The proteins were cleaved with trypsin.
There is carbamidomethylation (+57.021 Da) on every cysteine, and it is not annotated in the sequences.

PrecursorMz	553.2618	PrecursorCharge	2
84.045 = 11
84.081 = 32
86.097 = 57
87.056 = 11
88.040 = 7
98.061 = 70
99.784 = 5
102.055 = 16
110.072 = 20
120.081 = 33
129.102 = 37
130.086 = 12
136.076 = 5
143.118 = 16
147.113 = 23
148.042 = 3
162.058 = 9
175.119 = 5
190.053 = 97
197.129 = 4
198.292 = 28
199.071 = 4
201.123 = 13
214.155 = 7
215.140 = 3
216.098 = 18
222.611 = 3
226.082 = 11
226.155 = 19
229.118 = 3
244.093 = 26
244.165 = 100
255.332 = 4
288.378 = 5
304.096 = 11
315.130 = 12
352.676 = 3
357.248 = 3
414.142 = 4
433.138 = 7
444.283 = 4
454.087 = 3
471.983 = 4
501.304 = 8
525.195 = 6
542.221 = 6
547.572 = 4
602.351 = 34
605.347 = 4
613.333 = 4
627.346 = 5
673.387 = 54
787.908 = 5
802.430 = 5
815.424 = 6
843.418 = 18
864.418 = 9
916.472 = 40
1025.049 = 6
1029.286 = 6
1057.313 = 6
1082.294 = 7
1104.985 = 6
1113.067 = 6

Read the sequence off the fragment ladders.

With a charge of 2+, the precursor at m/z 553.2618 amounts to 1104.509 Da as a neutral molecule.

Beginning at water plus a proton (19.018), read the y ions from the C-terminus:
y1 147.113: +128.095 = K
y2 244.165: +97.052 = P
y3 357.248: +113.083 = L/I
y4 444.283: +87.035 = S
y5 501.304: +57.021 = G
y6 602.351: +101.047 = T
y7 673.387: +71.036 = A
y8 802.430: +129.043 = E
y9 916.472: +114.042 = N
Gap between the last y ion and the whole peptide (MH+): 189.04 = M(+15.99) with the terminal +42.01

b ladder as read from the N-terminus, with a proton (1.007) as the base:
b1 190.053: +189.046 = M(+15.99) with the terminal +42.01
b2 304.096: +114.043 = N
b3 433.138: +129.042 = E

Peptide match [+42.0106]-M[+15.9949]NEATGSLPK; calc. mass 1104.512 Da. These steps cannot tell L from I.

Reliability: very strong, 99%
Annotated peaks: 147.113 [y1] | 244.165 [y2] | 357.248 [y3] | 444.283 [y4] | 501.304 [y5] | 602.351 [y6] | 673.387 [y7] | 802.430 [y8] | 916.472 [y9] | 190.053 [b1] | 304.096 [b2] | 433.138 [b3] | 129.102 [y1-H2O] | 130.086 [y1-NH3] | 226.155 [y2-H2O] | 162.058 [a1] | 201.123 [int. SL] | 216.098 [int. NE-CO] | 226.082 [int. NE-H2O] | 244.093 [int. NE] | 315.130 [int. NEA] | 84.045 [Imm-E-H2O] | 84.081 [Imm-K-NH3] | 86.097 [Imm-L/I] | 87.056 [Imm-N] | 102.055 [Imm-E]